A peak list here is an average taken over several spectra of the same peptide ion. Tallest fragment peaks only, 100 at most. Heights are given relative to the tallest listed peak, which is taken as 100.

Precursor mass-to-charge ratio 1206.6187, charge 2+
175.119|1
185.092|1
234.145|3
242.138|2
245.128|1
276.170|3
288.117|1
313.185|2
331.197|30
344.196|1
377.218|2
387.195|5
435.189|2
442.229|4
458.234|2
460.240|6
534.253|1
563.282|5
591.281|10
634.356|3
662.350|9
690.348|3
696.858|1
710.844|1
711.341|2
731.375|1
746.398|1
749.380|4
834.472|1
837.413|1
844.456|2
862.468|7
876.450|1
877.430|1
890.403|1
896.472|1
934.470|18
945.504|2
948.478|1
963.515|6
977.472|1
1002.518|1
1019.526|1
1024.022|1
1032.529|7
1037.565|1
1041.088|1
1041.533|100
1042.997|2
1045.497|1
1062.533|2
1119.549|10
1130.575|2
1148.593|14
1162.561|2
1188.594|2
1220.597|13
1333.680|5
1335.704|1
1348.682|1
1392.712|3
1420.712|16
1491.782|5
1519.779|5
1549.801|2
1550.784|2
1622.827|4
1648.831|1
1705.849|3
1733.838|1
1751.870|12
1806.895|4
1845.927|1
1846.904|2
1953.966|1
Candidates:
#1 MK[Propionamide]KFTGEVSLTGQPFVMEPSK: 0.99
Elemental formula: C108H174N26O32S2 | Backbone bonds with an ion: 17 of 20 | Organism: Escherichia coli | Residues whose order the peaks leave open: M1-K3, S20-K21
Assigned peaks:
internal PS: 185.092
y2: 234.145
internal PF: 245.128
internal KF: 276.170
internal TGE: 288.117
y3-H2O: 313.185
y3: 331.197
internal PFV: 344.196
internal KFT: 377.218
internal FTGE: 435.189
y4-H2O: 442.229
y4: 460.240
y5: 591.281
y6: 690.348
b13-NH3++: 731.375
b6-H2O: 746.398
y7: 837.413
y8: 934.470
y9-NH3: 1045.497
y9: 1062.533
y10: 1119.549
y11: 1220.597
y12: 1333.680
y13: 1420.712
y14: 1519.779
y15: 1648.831
y16: 1705.849
y17: 1806.895
y18: 1953.966

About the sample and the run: Material from Escherichia coli was analysed. Fragmentation = HCD.